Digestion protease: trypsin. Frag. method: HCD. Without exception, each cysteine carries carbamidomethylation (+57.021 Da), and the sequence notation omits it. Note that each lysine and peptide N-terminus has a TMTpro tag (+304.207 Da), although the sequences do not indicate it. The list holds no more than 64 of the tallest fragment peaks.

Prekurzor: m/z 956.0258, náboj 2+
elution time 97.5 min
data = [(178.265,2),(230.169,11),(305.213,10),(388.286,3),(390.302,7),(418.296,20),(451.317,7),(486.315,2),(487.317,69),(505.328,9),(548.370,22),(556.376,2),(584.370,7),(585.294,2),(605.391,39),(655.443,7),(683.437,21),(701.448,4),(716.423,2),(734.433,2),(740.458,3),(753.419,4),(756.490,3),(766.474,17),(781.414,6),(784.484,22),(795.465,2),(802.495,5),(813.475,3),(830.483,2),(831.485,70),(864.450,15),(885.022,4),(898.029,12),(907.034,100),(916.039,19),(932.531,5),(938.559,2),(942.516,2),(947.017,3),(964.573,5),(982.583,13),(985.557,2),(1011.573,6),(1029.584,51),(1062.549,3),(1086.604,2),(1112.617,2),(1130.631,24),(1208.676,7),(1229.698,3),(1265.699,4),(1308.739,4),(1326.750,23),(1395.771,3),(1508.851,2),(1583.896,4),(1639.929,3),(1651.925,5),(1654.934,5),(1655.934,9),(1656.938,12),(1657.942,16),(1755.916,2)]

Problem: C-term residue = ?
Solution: K, that is, lysine.

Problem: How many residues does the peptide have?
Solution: Peptide length = 12 residues.

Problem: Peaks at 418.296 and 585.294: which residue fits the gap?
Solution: Gap: 166.998 | Match: serine (S) with phosphorylation | Residue mass: 166.998

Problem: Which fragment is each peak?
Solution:
451.317  y1 +K
548.370  y2 +P
605.391  y3 +G
734.433  y4 +E
831.485  y5 +P
932.531  y6 +T
1029.584  y7 +P
1130.631  y8 +T
1229.698  y9 +V
1326.750  y10 +P
418.296  b1 +L
585.294  b2 +S[Phospho]
781.414  b4 +PV
716.423  y4-H2O
813.475  y5-H2O
1011.573  y7-H2O
1112.617  y8-H2O
1308.739  y10-H2O
1395.771  y11-H3PO4
487.317  b2-H3PO4
584.370  b3-H3PO4
683.437  b4-H3PO4
784.484  b5-H3PO4
864.450  b5-H2O
982.583  b7-H3PO4
1062.549  b7-H2O
1208.676  b9-H3PO4
1265.699  b10-H3PO4
390.302  a1
753.419  a4
907.034  parent-H3PO4²⁺
947.017  parent-H2O²⁺
305.213  whole tag

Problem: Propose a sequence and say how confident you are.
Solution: LS[Phospho]PVTPTPEGPK 99%